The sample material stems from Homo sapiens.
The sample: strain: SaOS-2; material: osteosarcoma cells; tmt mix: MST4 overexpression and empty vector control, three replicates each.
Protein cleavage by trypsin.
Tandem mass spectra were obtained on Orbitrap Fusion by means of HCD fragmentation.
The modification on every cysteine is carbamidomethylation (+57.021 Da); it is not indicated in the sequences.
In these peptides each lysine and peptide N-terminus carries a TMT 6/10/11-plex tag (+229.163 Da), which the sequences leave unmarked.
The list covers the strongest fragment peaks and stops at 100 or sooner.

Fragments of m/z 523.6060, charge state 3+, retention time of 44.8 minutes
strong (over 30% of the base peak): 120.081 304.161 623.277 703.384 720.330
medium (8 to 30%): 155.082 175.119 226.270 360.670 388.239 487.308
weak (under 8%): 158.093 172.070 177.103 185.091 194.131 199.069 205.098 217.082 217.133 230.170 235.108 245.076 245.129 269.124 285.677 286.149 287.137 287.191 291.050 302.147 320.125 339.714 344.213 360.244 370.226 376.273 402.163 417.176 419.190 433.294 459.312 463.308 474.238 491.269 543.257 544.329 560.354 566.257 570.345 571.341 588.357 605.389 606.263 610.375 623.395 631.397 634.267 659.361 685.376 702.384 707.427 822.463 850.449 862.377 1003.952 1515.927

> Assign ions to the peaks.
immonium F (120.081) | whole tag (230.170) | y1 (376.273) | y2 (463.308) | b2 (474.238) | a3 (606.263) | y3 (610.375) | b3 (634.267) | y4 (707.427) | y5 (822.463) | b5 (862.377)

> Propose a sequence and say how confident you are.
DECIDPFSK 99%